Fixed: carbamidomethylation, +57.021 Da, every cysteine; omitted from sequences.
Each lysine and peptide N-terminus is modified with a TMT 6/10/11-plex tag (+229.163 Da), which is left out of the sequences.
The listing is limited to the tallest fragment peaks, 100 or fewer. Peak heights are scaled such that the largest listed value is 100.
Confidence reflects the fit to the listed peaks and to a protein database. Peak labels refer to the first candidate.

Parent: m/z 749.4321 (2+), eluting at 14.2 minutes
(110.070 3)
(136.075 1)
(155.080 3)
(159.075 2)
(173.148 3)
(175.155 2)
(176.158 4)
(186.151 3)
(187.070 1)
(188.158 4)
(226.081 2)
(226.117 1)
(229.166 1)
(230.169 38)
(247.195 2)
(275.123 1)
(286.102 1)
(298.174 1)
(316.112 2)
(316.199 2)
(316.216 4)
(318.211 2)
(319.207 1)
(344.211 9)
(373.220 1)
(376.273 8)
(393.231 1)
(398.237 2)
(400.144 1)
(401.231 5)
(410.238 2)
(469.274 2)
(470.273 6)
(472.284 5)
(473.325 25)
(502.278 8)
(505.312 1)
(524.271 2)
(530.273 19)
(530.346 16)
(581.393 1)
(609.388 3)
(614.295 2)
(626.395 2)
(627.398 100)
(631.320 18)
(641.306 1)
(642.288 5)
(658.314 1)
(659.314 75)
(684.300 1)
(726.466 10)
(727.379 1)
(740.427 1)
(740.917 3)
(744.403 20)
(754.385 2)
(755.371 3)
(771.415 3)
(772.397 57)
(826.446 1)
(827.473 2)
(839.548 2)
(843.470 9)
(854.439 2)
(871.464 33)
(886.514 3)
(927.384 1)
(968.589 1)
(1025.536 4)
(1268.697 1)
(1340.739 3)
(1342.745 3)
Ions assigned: y1 376.273, y2 473.325, y3 530.346, y4 627.398, y5 726.466, y6 839.548, y7 968.589, b1 344.211, b2 401.231, b3 530.273, b4 659.314, b5 772.397, b6 871.464, b8 1025.536, y4-H2O 609.388, b4-H2O 641.306, b4-NH3 642.288, b5-H2O 754.385, b5-NH3 755.371, b6-NH3 854.439, a1 316.216, a3 502.278, a4 631.320, a5 744.403, a6 843.470, parent-H2O^2 740.427, parent-NH3^2 740.917, int. PG 155.080, int. GE-CO 159.075, int. GE 187.070, int. GEE 316.112, cleaved tag 230.169
Plausible peptides:
- NGEEIVPGPK: high, 99%
Calculated monoisotopic mass: 1496.8604 Da | Error: -7.2 ppm | Cleavages seen: 9 of 9 | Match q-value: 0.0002 | Order taken from the database: none

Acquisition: The protease used was trypsin. Which fragmentation method? HCD.